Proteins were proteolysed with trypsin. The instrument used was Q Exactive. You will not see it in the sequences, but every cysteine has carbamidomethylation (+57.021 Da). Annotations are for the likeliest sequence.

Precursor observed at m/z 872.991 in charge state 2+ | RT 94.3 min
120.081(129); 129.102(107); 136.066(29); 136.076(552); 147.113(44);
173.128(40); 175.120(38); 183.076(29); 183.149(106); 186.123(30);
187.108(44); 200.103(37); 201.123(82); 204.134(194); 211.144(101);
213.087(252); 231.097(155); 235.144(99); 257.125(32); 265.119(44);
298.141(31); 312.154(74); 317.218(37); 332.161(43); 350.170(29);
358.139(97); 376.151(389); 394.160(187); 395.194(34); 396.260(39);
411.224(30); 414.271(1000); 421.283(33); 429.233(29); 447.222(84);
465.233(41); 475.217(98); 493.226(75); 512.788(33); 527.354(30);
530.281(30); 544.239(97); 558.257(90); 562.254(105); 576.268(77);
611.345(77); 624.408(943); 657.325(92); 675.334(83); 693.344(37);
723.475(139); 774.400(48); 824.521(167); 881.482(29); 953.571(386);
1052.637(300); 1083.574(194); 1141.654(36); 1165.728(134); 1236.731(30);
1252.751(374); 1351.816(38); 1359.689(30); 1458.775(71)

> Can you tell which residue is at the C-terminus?
Lysine, written K.

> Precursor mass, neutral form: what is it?
1743.967 Da, obtained as 2 × (m/z − 1.00728).

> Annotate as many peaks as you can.
129.102: y1-H2O
136.076: imm(Y)
147.113: y1
173.128: int. SL-CO
183.149: int. PL-CO
186.123: y2-H2O
187.108: y2-NH3
201.123: int. SL
204.134: y2
211.144: int. PL
213.087: b2-H2O
231.097: b2
265.119: int. TY
317.218: y3
332.161: int. YVS-H2O
350.170: int. YVS
376.151: b3-H2O
394.160: b3
396.260: y4-H2O
414.271: y4
421.283: int. PLPI
429.233: int. SLVE
465.233: a4
475.217: b4-H2O
493.226: b4
527.354: y5
562.254: b5-H2O
624.408: y6
675.334: b6-H2O
693.344: b6
723.475: y7
774.400: b7-H2O
824.521: y8
953.571: y9
1052.637: y10
1165.728: y11
1252.751: y12
1351.816: y13

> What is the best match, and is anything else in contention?
ETYVSLVETVPLPIGK
ID confidence: 0.99

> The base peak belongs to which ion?
At m/z 414.271: y4, corresponding to the last 4 residues (PIGK), charge 1+.